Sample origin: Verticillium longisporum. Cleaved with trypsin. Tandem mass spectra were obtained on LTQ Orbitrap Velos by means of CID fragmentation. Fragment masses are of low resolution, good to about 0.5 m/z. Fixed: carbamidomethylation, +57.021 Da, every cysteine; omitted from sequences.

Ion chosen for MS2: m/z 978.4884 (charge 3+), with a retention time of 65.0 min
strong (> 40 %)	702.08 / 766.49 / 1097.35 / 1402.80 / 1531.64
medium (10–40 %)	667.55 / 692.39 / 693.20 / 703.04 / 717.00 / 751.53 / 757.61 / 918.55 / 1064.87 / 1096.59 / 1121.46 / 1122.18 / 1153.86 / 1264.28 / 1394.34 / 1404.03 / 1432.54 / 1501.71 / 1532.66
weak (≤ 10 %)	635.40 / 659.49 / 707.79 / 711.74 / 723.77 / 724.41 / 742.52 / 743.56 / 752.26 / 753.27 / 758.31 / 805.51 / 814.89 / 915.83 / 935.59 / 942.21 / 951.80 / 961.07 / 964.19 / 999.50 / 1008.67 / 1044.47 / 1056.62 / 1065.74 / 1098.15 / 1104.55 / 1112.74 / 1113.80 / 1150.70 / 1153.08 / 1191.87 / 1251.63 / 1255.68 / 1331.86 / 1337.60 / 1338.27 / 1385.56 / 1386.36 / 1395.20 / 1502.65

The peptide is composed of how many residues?
The peptide has 26 residues.

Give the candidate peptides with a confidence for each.
  DGVCTSNIYGHEVVPNSWLLGDLFLK	secure

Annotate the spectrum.
635.40 (y5), 667.55 (b12++), 692.39 (y6), 702.08 (y12++), 707.79 (b13-H2O++), 717.00 (b13++), 751.53 (y13++), 757.61 (b14-H2O++), 766.49 (b14++), 805.51 (y7), 814.89 (b15++), 918.55 (y8), 1008.67 (b18++), 1064.87 (b19++), 1104.55 (y9), 1121.46 (b20++), 1251.63 (y22++), 1264.28 (b23++), 1331.86 (y23++), 1337.60 (b24++), 1394.34 (b25++), 1402.80 (y12), 1432.54 (b13), 1501.71 (y13), 1502.65 (y13 M+1), 1531.64 (b14), 1532.66 (b14 M+1)